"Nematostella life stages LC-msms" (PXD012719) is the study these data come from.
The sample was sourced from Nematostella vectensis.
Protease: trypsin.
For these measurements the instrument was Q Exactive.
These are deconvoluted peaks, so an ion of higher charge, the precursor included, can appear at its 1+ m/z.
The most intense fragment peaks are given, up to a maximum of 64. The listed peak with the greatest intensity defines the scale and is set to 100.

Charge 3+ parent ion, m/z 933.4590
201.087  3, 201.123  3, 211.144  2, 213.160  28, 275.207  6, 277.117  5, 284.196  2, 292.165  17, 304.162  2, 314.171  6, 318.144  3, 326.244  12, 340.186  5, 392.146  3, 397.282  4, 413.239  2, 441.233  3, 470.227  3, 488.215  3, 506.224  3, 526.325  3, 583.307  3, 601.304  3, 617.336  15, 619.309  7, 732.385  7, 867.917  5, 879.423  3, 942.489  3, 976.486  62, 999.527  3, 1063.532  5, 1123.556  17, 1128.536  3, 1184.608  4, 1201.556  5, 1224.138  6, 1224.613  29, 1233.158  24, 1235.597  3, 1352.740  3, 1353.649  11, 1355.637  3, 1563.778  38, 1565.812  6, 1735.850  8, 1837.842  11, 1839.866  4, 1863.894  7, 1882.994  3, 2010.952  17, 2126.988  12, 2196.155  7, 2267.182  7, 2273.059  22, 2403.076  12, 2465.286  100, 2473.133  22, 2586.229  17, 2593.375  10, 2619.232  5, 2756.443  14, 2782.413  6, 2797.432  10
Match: LVLAEFDFEGNPLETFPFDQGKER
Match confidence: firm, 99%
Modified residues: none
Formula: C129H188N30O40
Bonds covered: 15 of 23
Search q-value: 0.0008
Protein's organism: Nematostella vectensis
Neutral mass: 2797.355 Da
Residues the ladder does not order: L1-V2, F6-D7, G10-N11, P12-L13, F18-D19, Q20-K22, E23-R24
Explained peaks: 304.162 [y2], 617.336 [y5], 879.423 [y7], 976.486 [y8], 1123.556 [y9], 1224.613 [y10], 1353.649 [y11], 1563.778 [y13], 867.917 [y15^2], 1863.894 [y16], 2010.952 [y17], 2273.059 [y19], 1201.556 [y20^2], 2473.133 [y21], 2586.229 [y22], 213.160 [b2], 326.244 [b3], 397.282 [b4], 526.325 [b5], 1235.597 [b11], 201.087 [internal AE], 211.144 [internal PL], 277.117 [internal EF], 284.196 [internal VLA], 314.171 [internal LAE], 340.186 [internal PLE], 392.146 [internal EFD], 413.239 [internal VLAE], 441.233 [internal PLET], 488.215 [internal PFDQ]